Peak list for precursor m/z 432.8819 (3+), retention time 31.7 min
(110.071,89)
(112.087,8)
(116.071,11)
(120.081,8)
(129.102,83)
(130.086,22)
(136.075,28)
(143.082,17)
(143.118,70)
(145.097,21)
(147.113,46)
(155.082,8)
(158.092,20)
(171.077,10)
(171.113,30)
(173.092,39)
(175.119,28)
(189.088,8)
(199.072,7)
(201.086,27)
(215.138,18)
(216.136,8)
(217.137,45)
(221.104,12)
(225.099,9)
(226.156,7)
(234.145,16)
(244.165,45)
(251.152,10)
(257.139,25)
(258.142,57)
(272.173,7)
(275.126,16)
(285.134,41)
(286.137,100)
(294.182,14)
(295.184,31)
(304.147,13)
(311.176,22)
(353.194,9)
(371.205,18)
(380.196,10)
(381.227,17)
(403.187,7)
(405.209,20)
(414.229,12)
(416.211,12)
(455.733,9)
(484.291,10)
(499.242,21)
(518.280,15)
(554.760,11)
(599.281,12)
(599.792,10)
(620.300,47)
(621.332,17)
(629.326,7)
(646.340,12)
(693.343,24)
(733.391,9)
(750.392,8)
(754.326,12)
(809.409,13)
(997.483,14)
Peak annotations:
147.113 y(1)
244.165 y(2)
381.227 y(3)
518.280 y(4)
646.340 y(5)
809.409 y(6)
405.209 y(6)²⁺
455.733 y(7)²⁺
997.483 y(8)
499.242 y(8)²⁺
599.281 y(10)²⁺
171.113 b(2)
129.102 y(1)-H2O
130.086 y(1)-NH3
226.156 y(2)-H2O
629.326 y(5)-NH3
554.760 y(9)-H2O²⁺
143.118 a(2)
110.071 imm H
136.075 imm Y
Best match: VAESTYQHHPK (near certain, 99%)
Calculated monoisotopic mass: 1295.6258 Da
Precursor mass error: -1.5 ppm
Matched intensity: 40%
Backbone bonds with an ion: 10 of 10
Protein's organism: Mus musculus
Precursor neutral mass: 1295.624 Da
Residues the ladder does not order: none

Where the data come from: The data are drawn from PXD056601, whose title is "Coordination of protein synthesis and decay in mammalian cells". Sample from Mus musculus. For digestion, trypsin was used. Instrument: Orbitrap Exploris 480; fragmentation: HCD.